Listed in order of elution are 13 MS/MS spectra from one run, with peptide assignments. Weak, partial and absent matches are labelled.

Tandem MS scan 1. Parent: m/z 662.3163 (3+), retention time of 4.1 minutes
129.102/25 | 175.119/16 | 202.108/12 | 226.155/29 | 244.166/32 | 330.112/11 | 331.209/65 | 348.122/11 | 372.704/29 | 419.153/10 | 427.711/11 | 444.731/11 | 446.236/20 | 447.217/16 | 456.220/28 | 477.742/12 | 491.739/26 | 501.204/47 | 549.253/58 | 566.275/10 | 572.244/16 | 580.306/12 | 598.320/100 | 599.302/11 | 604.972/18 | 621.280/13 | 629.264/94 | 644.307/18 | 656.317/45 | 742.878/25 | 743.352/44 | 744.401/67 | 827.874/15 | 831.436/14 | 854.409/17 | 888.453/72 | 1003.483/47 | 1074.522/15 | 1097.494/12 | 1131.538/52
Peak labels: [(175.119, "y1"), (831.436, "y8"), (888.453, "y9"), (444.731, "y9^2+"), (1003.483, "y10"), (1131.538, "y11"), (566.275, "y11^2+"), (604.972, "y19^3+"), (854.409, "b10"), (1097.494, "b12"), (656.317, "precursor-18^3+")]
Putative IDs: {"GDPGLSGVNGQDGVKGDSGP(+15.99)R": "35%"}
Measured neutral mass: 1983.927 Da

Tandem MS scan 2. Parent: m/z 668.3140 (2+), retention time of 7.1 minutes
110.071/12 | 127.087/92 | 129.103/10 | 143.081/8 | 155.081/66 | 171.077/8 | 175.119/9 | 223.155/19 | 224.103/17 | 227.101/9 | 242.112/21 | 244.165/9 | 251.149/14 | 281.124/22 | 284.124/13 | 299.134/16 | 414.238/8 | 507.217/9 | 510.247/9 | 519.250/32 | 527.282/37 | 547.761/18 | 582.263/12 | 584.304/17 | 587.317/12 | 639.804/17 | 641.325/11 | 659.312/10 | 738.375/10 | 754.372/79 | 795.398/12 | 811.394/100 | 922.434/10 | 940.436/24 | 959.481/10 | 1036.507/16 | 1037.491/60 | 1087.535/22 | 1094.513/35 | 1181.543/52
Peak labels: no assignments
Putative IDs: no peptide assigned
Measured neutral mass: 1334.613 Da

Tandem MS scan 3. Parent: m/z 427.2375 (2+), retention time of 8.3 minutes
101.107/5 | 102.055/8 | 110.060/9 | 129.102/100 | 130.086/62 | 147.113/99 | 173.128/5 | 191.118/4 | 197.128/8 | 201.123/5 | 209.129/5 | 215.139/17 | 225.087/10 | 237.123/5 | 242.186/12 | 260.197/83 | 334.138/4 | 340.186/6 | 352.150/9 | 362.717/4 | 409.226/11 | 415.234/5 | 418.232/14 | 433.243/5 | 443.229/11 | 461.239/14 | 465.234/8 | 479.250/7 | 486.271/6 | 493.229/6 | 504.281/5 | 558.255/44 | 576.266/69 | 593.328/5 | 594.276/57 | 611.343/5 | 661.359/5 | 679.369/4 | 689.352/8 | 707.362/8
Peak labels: [(147.113, "y1"), (260.197, "y2"), (611.343, "y5"), (362.717, "y6^2+"), (493.229, "b4"), (594.276, "b5"), (707.362, "b6"), (129.102, "y1-18"), (130.086, "y1-17"), (242.186, "y2-18"), (593.328, "y5-18"), (576.266, "b5-18"), (689.352, "b6-18"), (102.055, "a1"), (215.139, "a2"), (465.234, "a4"), (679.369, "a6"), (418.232, "precursor-18^2+"), (334.138, "YST-18 internal"), (352.150, "YST internal"), (101.107, "K immonium")]
Putative IDs: {"ELYSTIK": "70%", "EVYTTLK": "20%"}
Measured neutral mass: 852.460 Da

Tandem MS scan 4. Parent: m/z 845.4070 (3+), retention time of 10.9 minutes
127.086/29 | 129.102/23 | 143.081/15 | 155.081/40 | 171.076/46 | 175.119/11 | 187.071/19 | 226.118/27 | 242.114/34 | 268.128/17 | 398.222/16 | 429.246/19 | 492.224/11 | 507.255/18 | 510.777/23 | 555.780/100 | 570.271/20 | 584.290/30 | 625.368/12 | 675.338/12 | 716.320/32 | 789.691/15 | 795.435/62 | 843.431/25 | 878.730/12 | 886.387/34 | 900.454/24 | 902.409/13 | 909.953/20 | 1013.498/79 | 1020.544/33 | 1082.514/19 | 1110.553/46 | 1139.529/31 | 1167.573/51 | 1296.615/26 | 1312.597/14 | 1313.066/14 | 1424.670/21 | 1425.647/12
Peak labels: [(175.119, "y1"), (675.338, "y6"), (1013.498, "y10"), (507.255, "y10^2+"), (1110.553, "y11"), (555.780, "y11^2+"), (1167.573, "y12"), (584.290, "y12^2+"), (187.071, "b2"), (226.118, "PGA internal"), (242.114, "GPS internal")]
Putative IDs: {"GESGNKGEPGAVGQPGPPGPSGEEGKR via the M+2 peak": "50%", "GESGN(+0.98)KGEPGAVGQPGPPGPSGEEGKR via the M+1 peak": "5%"}
Measured neutral mass: 2533.199 Da (M+2 peak)

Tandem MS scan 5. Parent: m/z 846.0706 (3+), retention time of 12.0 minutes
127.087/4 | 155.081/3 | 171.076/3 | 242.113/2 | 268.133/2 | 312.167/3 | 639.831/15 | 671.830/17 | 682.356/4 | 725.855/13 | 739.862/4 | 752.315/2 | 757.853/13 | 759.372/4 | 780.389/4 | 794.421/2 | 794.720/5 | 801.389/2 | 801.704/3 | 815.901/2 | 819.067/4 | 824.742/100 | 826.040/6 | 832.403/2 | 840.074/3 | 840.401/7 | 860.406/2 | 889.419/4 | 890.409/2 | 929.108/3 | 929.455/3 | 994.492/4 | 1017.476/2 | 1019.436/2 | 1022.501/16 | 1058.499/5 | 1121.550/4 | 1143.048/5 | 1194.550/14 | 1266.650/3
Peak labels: no assignments
Putative IDs: no confident match
Measured neutral mass: 2535.190 Da

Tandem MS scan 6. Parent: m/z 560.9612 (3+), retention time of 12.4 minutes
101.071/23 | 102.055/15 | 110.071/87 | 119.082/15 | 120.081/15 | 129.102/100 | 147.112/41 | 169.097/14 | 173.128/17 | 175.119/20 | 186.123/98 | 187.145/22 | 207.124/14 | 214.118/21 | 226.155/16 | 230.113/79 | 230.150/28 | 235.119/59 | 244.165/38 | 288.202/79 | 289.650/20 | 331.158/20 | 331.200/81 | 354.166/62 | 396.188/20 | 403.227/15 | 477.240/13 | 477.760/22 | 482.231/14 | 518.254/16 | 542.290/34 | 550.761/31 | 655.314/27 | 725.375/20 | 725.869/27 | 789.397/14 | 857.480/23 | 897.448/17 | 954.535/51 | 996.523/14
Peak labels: [(175.119, "y1"), (288.202, "y2"), (403.227, "y3"), (518.254, "y4"), (655.314, "y5"), (897.448, "y7"), (996.523, "y8"), (214.118, "b2"), (725.375, "y12-18^2+"), (725.869, "y12-17^2+"), (186.123, "a2"), (101.071, "Q immonium"), (102.055, "E immonium"), (110.071, "H immonium")]
Putative IDs: {"NVQTEIVNKHN(+0.98)DLR": "99%"}
Precursor error: +1.6 ppm
Cleavages seen: 8 of 13
Measured neutral mass: 1679.862 Da

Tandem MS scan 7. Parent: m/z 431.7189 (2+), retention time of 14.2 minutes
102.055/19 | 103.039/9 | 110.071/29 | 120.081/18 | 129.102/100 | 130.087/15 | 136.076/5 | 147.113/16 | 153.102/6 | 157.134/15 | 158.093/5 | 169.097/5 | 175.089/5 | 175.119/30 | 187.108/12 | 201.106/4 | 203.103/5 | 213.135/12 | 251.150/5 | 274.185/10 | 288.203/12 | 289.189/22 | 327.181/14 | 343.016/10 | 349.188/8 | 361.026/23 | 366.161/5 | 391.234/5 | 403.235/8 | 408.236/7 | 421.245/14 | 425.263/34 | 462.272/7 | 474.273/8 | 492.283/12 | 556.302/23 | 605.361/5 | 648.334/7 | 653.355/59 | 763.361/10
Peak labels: [(147.113, "y1"), (349.188, "y2"), (648.334, "y5"), (763.361, "y6"), (129.102, "y1-18"), (130.087, "y1-17"), (187.108, "a2"), (102.055, "E immonium")]
Putative IDs: {"VDAEVW(+15.99)K": "40%"}
Measured neutral mass: 861.423 Da

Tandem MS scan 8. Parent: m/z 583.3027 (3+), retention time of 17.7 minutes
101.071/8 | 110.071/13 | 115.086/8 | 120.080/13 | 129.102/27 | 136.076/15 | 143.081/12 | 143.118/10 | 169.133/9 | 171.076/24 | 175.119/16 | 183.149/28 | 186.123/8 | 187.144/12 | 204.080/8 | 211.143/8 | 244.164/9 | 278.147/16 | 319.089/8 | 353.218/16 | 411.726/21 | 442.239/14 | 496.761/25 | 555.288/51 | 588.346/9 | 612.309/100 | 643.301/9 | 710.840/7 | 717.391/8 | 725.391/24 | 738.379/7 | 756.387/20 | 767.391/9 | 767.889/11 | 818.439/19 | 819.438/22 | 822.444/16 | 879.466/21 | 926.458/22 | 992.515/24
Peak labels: [(175.119, "y1"), (442.239, "y4"), (278.147, "y5^2+"), (926.458, "y9"), (555.288, "b6"), (612.309, "b7"), (822.444, "b9"), (879.466, "b10")]
Putative IDs: {"GDVGP(+15.99)LGPLGKEGP(+15.99)P(+15.99)GPR": "15%", "GDVGPLGP(+15.99)LGKEGP(+15.99)P(+15.99)GPR": "15%"}
Measured neutral mass: 1746.886 Da

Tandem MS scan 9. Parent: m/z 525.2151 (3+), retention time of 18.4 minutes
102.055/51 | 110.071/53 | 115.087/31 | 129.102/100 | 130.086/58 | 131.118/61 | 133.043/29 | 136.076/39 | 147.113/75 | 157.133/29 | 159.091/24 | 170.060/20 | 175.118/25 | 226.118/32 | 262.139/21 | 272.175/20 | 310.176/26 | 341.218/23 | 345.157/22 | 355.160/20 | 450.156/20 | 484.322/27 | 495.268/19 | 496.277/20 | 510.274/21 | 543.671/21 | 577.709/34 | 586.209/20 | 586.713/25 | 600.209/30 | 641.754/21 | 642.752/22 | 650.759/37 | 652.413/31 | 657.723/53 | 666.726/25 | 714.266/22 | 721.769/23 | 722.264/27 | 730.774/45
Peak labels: [(147.113, "y1"), (262.139, "y2"), (650.759, "y12^2+"), (730.774, "y13^2+"), (345.157, "b3"), (129.102, "y1-18"), (130.086, "y1-17"), (641.754, "y12-18^2+"), (721.769, "y13-18^2+"), (722.264, "y13-17^2+"), (133.043, "C(cam) immonium")]
Putative IDs: {"LC(+57.02)ALC(+57.02)AGDDQGLDK and a calcium ion in place of two protons (+37.947 Da), position not fixed by the fragments": "40%"}
Measured neutral mass: 1572.623 Da

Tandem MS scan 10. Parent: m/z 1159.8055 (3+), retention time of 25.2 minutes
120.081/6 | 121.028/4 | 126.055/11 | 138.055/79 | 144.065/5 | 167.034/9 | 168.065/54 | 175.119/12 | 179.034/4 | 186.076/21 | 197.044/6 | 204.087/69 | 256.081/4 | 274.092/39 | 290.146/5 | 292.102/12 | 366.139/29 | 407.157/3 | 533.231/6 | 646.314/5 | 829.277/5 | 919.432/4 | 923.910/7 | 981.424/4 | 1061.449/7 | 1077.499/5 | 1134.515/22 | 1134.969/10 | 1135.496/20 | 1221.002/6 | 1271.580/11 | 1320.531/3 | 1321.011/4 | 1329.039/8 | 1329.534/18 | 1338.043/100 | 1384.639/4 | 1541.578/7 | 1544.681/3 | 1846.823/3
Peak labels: [(175.119, "y1"), (290.146, "y2"), (533.231, "y4"), (646.314, "y5"), (919.432, "y7"), (1077.499, "y9"), (1134.515, "y10"), (1271.580, "y11"), (1544.681, "y13"), (1846.823, "y16"), (923.910, "y16^2+"), (981.424, "y17^2+"), (1061.449, "y18^2+"), (1134.969, "y19^2+"), (1221.002, "y21^2+"), (1338.043, "y23^2+"), (1329.039, "y23-18^2+"), (1329.534, "y23-17^2+"), (407.157, "FSGD internal"), (120.081, "F immonium")]
Putative IDs: {"C(+57.02)SS(+79.97)GLFAFSGDFC(+57.02)DSSQC(+57.02)LHGGTC(+57.02)LLNEDR": "40%", "C(+57.02)S(+79.97)SGLFAFSGDFC(+57.02)DSSQC(+57.02)LHGGTC(+57.02)LLNEDR": "35%", "C(+57.02)SSGLFAFS(+79.97)GDFC(+57.02)DSSQC(+57.02)LHGGTC(+57.02)LLNEDR": "15%"}
Measured neutral mass: 3476.395 Da

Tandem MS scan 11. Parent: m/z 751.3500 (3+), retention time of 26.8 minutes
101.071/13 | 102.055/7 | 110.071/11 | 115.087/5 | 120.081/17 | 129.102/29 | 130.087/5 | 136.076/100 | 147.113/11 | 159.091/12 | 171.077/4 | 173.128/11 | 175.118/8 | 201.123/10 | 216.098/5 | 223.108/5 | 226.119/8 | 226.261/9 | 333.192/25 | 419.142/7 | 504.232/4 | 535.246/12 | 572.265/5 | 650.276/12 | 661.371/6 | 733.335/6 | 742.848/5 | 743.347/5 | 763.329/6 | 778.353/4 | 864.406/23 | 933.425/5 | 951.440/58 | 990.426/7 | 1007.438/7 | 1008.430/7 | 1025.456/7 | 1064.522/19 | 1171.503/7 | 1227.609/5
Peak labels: [(147.113, "y1"), (333.192, "y2"), (535.246, "y4"), (650.276, "y5"), (864.406, "y7"), (951.440, "y8"), (1064.522, "y9"), (216.098, "b2"), (1025.456, "b10"), (129.102, "y1-18"), (130.087, "y1-17"), (933.425, "y8-18"), (763.329, "b7-17"), (1007.438, "b10-18"), (1008.430, "b10-17"), (504.232, "b10-18^2+"), (1171.503, "b11-17"), (742.848, "b14-17^2+"), (101.071, "a1"), (173.128, "LS-28 internal"), (201.123, "LS internal"), (419.142, "TDSD internal"), (136.076, "Y immonium"), (159.091, "W immonium"), (743.347, "b14-17^2+ isotope")]
Putative IDs: {"QSN(+0.98)SKYAASSYLSLTDSDWK": "80%"}
Measured neutral mass: 2251.028 Da

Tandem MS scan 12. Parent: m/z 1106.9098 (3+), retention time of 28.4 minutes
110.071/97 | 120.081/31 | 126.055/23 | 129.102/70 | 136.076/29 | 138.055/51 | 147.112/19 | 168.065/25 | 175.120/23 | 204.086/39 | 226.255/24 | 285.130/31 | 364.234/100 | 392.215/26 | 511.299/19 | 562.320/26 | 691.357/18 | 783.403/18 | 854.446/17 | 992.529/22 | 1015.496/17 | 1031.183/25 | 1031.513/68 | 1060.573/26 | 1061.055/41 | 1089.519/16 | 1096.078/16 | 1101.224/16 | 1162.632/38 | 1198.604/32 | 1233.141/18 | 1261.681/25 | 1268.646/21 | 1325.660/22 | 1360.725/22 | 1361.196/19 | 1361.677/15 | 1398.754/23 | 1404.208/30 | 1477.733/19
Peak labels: [(147.112, "y1"), (392.215, "y4"), (562.320, "y6"), (691.357, "y7"), (992.529, "y10"), (1162.632, "y12"), (1261.681, "y13"), (1398.754, "y14"), (1060.573, "y20^2+"), (1096.078, "y21^2+"), (1404.208, "y27^2+"), (1477.733, "y28^2+"), (1031.183, "y29^3+"), (364.234, "b3"), (511.299, "b4"), (783.403, "b7"), (854.446, "b8"), (1198.604, "b11"), (129.102, "y1-18"), (110.071, "H immonium"), (120.081, "F immonium"), (1031.513, "y29^3+ isotope")]
Putative IDs: {"IIHFSANAC(+57.02)LAPIC(+57.02)TLHHVAVTTVEGIGSTK via the M+1 peak": "90%"}
Cleavages seen: 15 of 30
Measured neutral mass: 3317.708 Da (M+1 peak)

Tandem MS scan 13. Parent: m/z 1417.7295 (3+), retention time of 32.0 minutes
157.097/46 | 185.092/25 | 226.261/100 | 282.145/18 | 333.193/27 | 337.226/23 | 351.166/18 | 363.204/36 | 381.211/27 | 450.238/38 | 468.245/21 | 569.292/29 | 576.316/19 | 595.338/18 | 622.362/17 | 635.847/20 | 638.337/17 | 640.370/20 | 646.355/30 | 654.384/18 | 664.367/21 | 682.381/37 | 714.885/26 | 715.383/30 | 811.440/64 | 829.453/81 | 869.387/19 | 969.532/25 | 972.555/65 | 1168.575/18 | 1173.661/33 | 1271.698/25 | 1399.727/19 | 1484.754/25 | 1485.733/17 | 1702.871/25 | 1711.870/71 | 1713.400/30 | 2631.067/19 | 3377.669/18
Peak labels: [(333.193, "y2"), (972.555, "y9"), (1484.754, "y13"), (1711.870, "y31^2+"), (185.092, "b2"), (282.145, "b3"), (468.245, "b5"), (569.292, "b6"), (682.381, "b7"), (829.453, "b8"), (1702.871, "y31-18^2+"), (351.166, "b4-18"), (450.238, "b5-18"), (664.367, "b7-18"), (811.440, "b8-18"), (157.097, "a2"), (654.384, "a7")]
Putative IDs: {"SPPSVTLFPPSTEELN(+0.98)GNKATLVC(+57.02)LISDFYPGSVTVVWK": "45%", "SPPSVTLFPPSTEELNGN(+0.98)KATLVC(+57.02)LISDFYPGSVTVVWK": "10%"}
Measured neutral mass: 4250.167 Da

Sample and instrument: Peptides were generated by digestion with trypsin. The instrument was Orbitrap Exploris 480.